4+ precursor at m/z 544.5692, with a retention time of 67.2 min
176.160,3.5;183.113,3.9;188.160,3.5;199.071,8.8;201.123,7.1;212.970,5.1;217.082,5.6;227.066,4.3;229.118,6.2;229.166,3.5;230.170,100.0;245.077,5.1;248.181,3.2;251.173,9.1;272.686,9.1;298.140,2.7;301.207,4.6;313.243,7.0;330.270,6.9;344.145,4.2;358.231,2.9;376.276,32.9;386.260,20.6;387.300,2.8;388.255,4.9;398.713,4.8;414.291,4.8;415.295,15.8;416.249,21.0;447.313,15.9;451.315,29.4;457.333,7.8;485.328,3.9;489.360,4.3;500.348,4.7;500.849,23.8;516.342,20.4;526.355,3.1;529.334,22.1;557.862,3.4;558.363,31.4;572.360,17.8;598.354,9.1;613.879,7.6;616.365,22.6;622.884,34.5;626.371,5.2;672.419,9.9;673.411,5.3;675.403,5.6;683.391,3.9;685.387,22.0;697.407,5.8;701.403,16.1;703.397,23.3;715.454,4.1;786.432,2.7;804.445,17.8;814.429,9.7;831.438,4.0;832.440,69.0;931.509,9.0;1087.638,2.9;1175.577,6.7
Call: [TMT6plex]-WLSSEVEDVK[TMT6plex]PAK[TMT6plex]
ID confidence: 99%
Chemical formula: C91[13C]12H166N19[15N]3O28
Calculated mass: 2174.2556 Da
Precursor mass error: -3.6 ppm
Intensity explained: 79%
Bond coverage: 12 of 12
Precursor neutral mass: 2174.248 Da
Residues whose order the peaks leave open: none
Matched peaks:
230.170  whole tag
832.440  b5
622.884  y7^2
376.276  y1
558.363  y6^2
451.315  y4^2
500.849  y5^2
703.397  b4
616.365  b3
529.334  b2
685.387  b4-H2O
416.249  b1
804.445  a5
572.360  internal DVK[TMT6plex]
701.403  internal EDVK[TMT6plex]
447.313  y2
672.419  y8^2
814.429  b5-H2O
272.686  y3^2
598.354  b3-H2O
931.509  b6
199.071  internal SE-H2O
457.333  internal VK[TMT6plex]
613.879  y7-H2O^2
201.123  internal LS
1175.577  b8
229.118  internal EV
217.082  internal SE
675.403  a4
245.077  internal ED
388.255  a1
227.066  internal ED-H2O
344.145  internal VED
183.113  internal LS-H2O
526.355  y3-H2O

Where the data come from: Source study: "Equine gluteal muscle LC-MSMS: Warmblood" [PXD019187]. The sample derives from Equus caballus. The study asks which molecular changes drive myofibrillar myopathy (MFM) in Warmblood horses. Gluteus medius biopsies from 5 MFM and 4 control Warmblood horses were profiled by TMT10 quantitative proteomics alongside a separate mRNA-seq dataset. Experimental condition: strain: Warmblood; material: gluteus medius muscle; mixed groups: myofibrillar myopathy and control horses in one TMT10 set; extract: RIPA buffer protein extract, tryptic peptides. The digest was prepared with trypsin. Acquisition was done on Q Exactive HF.